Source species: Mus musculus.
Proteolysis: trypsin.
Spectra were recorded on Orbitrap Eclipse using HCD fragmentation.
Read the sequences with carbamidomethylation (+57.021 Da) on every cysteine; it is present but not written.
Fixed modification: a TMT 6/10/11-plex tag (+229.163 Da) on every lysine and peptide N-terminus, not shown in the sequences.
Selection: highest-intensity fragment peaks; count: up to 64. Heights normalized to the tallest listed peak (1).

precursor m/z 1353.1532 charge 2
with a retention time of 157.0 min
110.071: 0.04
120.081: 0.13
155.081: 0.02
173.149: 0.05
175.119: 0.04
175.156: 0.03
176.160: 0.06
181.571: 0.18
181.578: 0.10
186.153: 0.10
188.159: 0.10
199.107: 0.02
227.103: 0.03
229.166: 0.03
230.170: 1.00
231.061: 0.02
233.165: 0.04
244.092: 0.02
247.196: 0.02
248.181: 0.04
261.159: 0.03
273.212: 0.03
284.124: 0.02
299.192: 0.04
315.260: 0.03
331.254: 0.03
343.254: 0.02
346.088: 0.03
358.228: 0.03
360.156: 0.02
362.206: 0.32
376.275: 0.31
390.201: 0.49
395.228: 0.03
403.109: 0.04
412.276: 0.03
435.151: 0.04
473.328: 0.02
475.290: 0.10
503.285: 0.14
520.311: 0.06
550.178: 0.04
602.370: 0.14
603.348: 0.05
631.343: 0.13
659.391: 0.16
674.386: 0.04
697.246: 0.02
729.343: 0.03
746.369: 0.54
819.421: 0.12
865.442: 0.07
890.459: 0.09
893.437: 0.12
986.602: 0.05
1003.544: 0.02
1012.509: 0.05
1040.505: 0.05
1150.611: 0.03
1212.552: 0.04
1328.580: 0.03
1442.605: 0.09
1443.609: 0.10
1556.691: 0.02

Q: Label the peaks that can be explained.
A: {"y1": 376.275, "y3": 602.370, "y4": 659.391, "y5": 819.421, "y6": 890.459, "y7": 1003.544, "y8": 1150.611, "b1": 390.201, "b2": 503.285, "b3": 631.343, "b4": 746.369, "b5": 893.437, "b6": 1040.505, "b8": 1212.552, "b10": 1442.605, "b4-NH3": 729.343, "a1": 362.206, "a2": 475.290, "a3": 603.348, "a5": 865.442, "a6": 1012.509, "internal GP": 155.081, "internal PE-CO": 199.107, "internal PE": 227.103, "internal DD": 231.061, "internal IF-CO": 233.165, "internal QD": 244.092, "internal IF": 261.159, "internal GPE": 284.124, "internal DDD": 346.088, "internal GDDD": 403.109, "internal FGDD": 435.151, "F immonium": 120.081, "intact tag": 230.170, "b10 M+1": 1443.609}

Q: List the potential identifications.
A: CLQDFFGDDDIFIACGPEK (prob. 99%)